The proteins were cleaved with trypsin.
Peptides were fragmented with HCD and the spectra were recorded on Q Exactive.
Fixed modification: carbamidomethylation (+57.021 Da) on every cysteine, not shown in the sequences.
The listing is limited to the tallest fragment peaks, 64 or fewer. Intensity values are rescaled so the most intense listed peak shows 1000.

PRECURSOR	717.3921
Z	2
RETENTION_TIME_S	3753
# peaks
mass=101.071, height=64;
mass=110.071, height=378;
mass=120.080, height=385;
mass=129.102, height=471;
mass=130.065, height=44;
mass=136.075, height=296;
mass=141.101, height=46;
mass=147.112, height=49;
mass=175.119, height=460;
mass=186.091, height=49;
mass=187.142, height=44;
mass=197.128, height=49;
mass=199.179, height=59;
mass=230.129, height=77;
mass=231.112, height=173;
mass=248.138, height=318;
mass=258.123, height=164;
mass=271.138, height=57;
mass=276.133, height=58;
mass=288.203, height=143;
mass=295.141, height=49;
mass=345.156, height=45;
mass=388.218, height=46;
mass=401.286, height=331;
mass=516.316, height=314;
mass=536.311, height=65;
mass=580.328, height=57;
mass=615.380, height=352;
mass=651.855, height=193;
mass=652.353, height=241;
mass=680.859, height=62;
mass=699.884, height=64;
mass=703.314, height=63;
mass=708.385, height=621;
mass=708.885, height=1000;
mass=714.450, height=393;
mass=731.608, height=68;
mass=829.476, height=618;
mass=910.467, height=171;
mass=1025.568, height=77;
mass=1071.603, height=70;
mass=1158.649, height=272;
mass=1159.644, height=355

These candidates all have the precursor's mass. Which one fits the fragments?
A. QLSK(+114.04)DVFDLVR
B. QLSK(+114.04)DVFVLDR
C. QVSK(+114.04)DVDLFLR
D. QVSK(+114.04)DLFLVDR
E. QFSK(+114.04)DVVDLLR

(E)
b and y ions that find a matching peak: 1 for A, 1 for B, 2 for C, 1 for D and 11 for E.

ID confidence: 99%
Annotated peaks: 708.885 prec-NH3++ | 708.385 prec-H2O++ | 829.476 y7 | 175.119 y1 | 714.450 y6 | 120.080 imm(F) | 1159.644 y9 13C | 615.380 y5 | 401.286 y3 | 248.138 a2 | 516.316 y4 | 1158.649 y9 | 258.123 b2-H2O | 288.203 y2 | 1071.603 y8 | 536.311 y8++ | 101.071 a1 | 703.314 b5-NH3 | 276.133 b2 | 345.156 b3-H2O